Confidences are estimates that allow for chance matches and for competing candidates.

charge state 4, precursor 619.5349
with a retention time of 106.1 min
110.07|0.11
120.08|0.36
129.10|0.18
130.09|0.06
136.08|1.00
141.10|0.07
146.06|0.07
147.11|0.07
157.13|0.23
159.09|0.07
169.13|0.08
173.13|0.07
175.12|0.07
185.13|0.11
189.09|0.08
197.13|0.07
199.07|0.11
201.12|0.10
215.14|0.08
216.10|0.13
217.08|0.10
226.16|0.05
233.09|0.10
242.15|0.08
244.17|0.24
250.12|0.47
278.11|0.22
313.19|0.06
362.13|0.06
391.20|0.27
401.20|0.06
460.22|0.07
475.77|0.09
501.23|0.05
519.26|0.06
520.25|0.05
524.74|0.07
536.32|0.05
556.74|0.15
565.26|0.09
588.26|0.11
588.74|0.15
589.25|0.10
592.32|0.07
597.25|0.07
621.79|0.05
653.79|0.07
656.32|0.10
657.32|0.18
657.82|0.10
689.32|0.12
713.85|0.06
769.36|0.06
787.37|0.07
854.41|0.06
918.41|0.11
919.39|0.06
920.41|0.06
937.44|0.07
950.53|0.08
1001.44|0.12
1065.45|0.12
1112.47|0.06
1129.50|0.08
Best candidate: NYISQYSEIAIQM[+15.9949]MMHM[+15.9949]QPK
Est. probability: 90%
Runners-up: nothing close
Mods: oxidation on M13 and oxidation on M17; Elemental formula: C106H167N27O33S4; Theoretical neutral mass: 2474.1102 Da; Precursor error: +0.1 ppm; Share of listed intensity explained: 70%; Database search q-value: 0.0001; From protein: Prosaposin (PSAP, P07602); Protein's organism: Homo sapiens; Residues the ladder does not order: N1-Y2, S4-Y6, S7-I9, M17-Q18
Peak assignments: 110.07 imm H, 129.10 y1-H2O, 130.09 y1-NH3, 136.08 imm Y, 147.11 y1, 157.13 internal IA-CO, 173.13 internal IS-CO, 185.13 internal IA, 189.09 internal SE-CO, 199.07 internal SE-H2O, 201.12 internal IS, 216.10 internal SQ, 217.08 internal SE, 226.16 y2-H2O, 242.15 internal IQ, 244.17 y2, 250.12 a2, 278.11 b2, 313.19 internal AIQ, 391.20 b3, 401.20 internal SEIA, 460.22 b4-H2O, 519.26 y4, 565.26 y9-CH4SO++, 588.74 y9-NH3++, 589.25 b5-NH3, 592.32 y5-CH4SO, 597.25 y9++, 621.79 y10-CH4SO++, 653.79 y10++, 656.32 y5, 689.32 y11++, 769.36 b6, 787.37 y6, 854.41 y7-CH4SO, 918.41 y7, 1001.44 y8-CH4SO, 1065.45 y8, 1129.50 y9-CH4SO

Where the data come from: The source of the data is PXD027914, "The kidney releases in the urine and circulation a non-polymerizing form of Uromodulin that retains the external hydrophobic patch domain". Source organism: Homo sapiens. Experimental condition: material: urine; method: Orbitrap Exploris 480, FAIMS 3 compensation voltages, 180 min gradient. Protein cleavage by trypsin. Dissociation method: HCD.